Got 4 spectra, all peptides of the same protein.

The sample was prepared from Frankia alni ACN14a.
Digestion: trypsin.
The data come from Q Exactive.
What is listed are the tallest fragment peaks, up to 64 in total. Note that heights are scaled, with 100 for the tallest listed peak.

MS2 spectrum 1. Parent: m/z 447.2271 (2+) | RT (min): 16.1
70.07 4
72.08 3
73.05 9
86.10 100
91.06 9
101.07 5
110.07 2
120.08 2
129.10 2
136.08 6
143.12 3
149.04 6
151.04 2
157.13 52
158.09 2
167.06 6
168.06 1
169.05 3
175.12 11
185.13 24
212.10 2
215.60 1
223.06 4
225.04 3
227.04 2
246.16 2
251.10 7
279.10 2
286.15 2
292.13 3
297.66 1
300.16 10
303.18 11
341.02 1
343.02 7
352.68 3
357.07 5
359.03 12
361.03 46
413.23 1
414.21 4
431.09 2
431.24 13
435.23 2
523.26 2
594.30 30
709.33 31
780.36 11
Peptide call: LADYQGAR
Estimated confidence: 99%
Lower-ranked matches: n/a
Fragment annotation:
70.07 4 ?
72.08 3 ?
73.05 9 ?
86.10 100 immonium L/I
91.06 9 ?
101.07 5 immonium Q
110.07 2 ?
120.08 2 ?
129.10 2 ?
136.08 6 immonium Y
143.12 3 ?
149.04 6 ?
151.04 2 ?
157.13 52 a2
158.09 2 y1-17
167.06 6 ?
168.06 1 ?
169.05 3 ?
175.12 11 y1
185.13 24 b2
212.10 2 ?
215.60 1 ?
223.06 4 ?
225.04 3 ?
227.04 2 ?
246.16 2 y2
251.10 7 internal DY-28
279.10 2 internal DY
286.15 2 y3-17
292.13 3 internal YQ
297.66 1 y5^2
300.16 10 b3
303.18 11 y3
341.02 1 ?
343.02 7 ?
352.68 3 ?
357.07 5 ?
359.03 12 ?
361.03 46 ?
413.23 1 y4-18
414.21 4 y4-17
431.09 2 ?
431.24 13 y4
435.23 2 ?
523.26 2 ?
594.30 30 y5
709.33 31 y6
780.36 11 y7

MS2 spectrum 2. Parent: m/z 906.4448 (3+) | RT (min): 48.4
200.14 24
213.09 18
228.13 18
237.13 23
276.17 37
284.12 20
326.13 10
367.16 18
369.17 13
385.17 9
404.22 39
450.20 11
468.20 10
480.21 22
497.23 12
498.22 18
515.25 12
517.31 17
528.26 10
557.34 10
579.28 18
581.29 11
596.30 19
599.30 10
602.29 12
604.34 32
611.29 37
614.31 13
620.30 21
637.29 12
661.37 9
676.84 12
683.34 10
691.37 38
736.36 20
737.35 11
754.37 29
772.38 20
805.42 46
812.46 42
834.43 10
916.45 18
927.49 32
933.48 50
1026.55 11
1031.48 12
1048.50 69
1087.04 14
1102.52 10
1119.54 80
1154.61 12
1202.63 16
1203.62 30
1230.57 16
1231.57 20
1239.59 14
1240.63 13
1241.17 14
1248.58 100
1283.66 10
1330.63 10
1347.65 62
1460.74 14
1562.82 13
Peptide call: QVDATVSAPDATTLVEADQNSSLQTR
Estimated confidence: 99%
Lower-ranked matches: n/a
Fragment annotation:
200.14 24 a2
213.09 18 internal PD
228.13 18 b2
237.13 23 ?
276.17 37 y2
284.12 20 internal APD
326.13 10 b3-17
367.16 18 ?
369.17 13 ?
385.17 9 internal PDAT
404.22 39 y3
450.20 11 ?
468.20 10 ?
480.21 22 ?
497.23 12 b5-18
498.22 18 b5-17
515.25 12 b5
517.31 17 y4
528.26 10 ?
557.34 10 ?
579.28 18 ?
581.29 11 ?
596.30 19 b6-18
599.30 10 internal PDATTL
602.29 12 ?
604.34 32 y5
611.29 37 ?
614.31 13 b6
620.30 21 ?
637.29 12 ?
661.37 9 ?
676.84 12 ?
683.34 10 b7-18
691.37 38 y6
736.36 20 ?
737.35 11 ?
754.37 29 b8-18
772.38 20 b8
805.42 46 y7
812.46 42 ?
834.43 10 ?
916.45 18 y8-17
927.49 32 ?
933.48 50 y8
1026.55 11 ?
1031.48 12 y9-17
1048.50 69 y9
1087.04 14 ?
1102.52 10 y10-17
1119.54 80 y10
1154.61 12 ?
1202.63 16 ?
1203.62 30 ?
1230.57 16 y11-18
1231.57 20 y11-18 iso1
1239.59 14 b13-18
1240.63 13 ?
1241.17 14 ?
1248.58 100 y11
1283.66 10 ?
1330.63 10 y12-17
1347.65 62 y12
1460.74 14 y13
1562.82 13 ?

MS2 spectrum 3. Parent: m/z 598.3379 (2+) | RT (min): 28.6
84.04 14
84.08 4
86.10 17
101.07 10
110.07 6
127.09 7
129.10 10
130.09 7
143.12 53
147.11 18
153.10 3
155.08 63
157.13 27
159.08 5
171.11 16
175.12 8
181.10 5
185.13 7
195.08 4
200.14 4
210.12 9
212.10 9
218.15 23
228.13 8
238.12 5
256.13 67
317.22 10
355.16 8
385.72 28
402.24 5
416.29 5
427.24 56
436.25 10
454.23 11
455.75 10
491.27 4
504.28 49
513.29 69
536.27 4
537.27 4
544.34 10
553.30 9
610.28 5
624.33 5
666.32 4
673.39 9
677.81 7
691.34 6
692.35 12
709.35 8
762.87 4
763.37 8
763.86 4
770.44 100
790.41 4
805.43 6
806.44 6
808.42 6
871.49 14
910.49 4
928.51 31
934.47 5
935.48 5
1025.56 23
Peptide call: AVPGTPEQVVAK
Estimated confidence: 99%
Lower-ranked matches: n/a
Fragment annotation:
84.04 14 immonium E-18
84.08 4 immonium K-17
86.10 17 ?
101.07 10 immonium Q
110.07 6 ?
127.09 7 internal PG-28
129.10 10 y1-18
130.09 7 y1-17
143.12 53 a2
147.11 18 y1
153.10 3 b2-18
155.08 63 internal PG
157.13 27 ?
159.08 5 internal GT
171.11 16 b2
175.12 8 ?
181.10 5 ?
185.13 7 ?
195.08 4 ?
200.14 4 y2-18
210.12 9 ?
212.10 9 ?
218.15 23 y2
228.13 8 internal QV
238.12 5 internal PGT-18
256.13 67 internal PGT
317.22 10 y3
355.16 8 internal PEQ
385.72 28 y7^2
402.24 5 ?
416.29 5 y4
427.24 56 y8-18^2
436.25 10 y8^2
454.23 11 internal PEQV
455.75 10 y9-18^2
491.27 4 ?
504.28 49 y10-18^2
513.29 69 y10^2
536.27 4 ?
537.27 4 ?
544.34 10 y5
553.30 9 internal PEQVV
610.28 5 internal PGTPEQ
624.33 5 internal PEQVVA
666.32 4 ?
673.39 9 y6
677.81 7 ?
691.34 6 ?
692.35 12 ?
709.35 8 ?
762.87 4 ?
763.37 8 b8-17
763.86 4 ?
770.44 100 y7
790.41 4 ?
805.43 6 ?
806.44 6 ?
808.42 6 ?
871.49 14 y8
910.49 4 y9-18
928.51 31 y9
934.47 5 ?
935.48 5 ?
1025.56 23 y10

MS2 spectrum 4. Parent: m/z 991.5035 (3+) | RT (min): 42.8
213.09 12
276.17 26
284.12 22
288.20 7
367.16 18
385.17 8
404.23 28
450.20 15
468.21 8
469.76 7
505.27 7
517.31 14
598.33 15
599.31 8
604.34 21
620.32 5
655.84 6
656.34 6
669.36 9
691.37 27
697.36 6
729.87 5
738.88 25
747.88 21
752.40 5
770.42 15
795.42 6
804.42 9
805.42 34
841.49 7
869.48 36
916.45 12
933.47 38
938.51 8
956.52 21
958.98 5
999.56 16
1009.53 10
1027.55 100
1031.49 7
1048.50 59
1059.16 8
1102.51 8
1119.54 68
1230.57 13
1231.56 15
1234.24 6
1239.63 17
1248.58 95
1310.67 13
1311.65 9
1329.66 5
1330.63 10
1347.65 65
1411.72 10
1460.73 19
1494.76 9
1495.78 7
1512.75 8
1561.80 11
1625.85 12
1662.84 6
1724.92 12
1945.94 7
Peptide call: VRQVDATVSAPDATTLVEADQNSSLQTR
Estimated confidence: 99%
Lower-ranked matches: n/a
Fragment annotation:
213.09 12 internal PD
276.17 26 y2
284.12 22 internal APD
288.20 7 ?
367.16 18 ?
385.17 8 internal PDAT
404.23 28 y3
450.20 15 ?
468.21 8 ?
469.76 7 b9-18^2
505.27 7 b10-18^2
517.31 14 y4
598.33 15 b5
599.31 8 internal PDATTL
604.34 21 y5
620.32 5 b12^2
655.84 6 b13^2
656.34 6 ?
669.36 9 b6
691.37 27 y6
697.36 6 b14-18^2
729.87 5 ?
738.88 25 ?
747.88 21 b15-18^2
752.40 5 b7-18
770.42 15 b7
795.42 6 ?
804.42 9 b16-18^2
805.42 34 y7
841.49 7 a8
869.48 36 b8
916.45 12 y8-17
933.47 38 y8
938.51 8 ?
956.52 21 b9
958.98 5 ?
999.56 16 a10
1009.53 10 ?
1027.55 100 b10
1031.49 7 ?
1048.50 59 y9
1059.16 8 ?
1102.51 8 y10-17
1119.54 68 y10
1230.57 13 y11-18
1231.56 15 y11-17
1234.24 6 ?
1239.63 17 b12
1248.58 95 y11
1310.67 13 b13
1311.65 9 ?
1329.66 5 ?
1330.63 10 y12-17
1347.65 65 y12
1411.72 10 b14
1460.73 19 y13
1494.76 9 b15-18
1495.78 7 ?
1512.75 8 ?
1561.80 11 ?
1625.85 12 b16
1662.84 6 y15
1724.92 12 b17
1945.94 7 y18

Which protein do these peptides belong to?
Polyketide cyclase (FRAAL0496, Q0RTD0).

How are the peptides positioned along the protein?
AVPGTPEQVVAK (5-16), LADYQGAR (17-24), VRQVDATVSAPDATTLVEADQNSSLQTR (59-86), QVDATVSAPDATTLVEADQNSSLQTR (61-86).

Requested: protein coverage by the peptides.
48 of 141 residues covered (34%).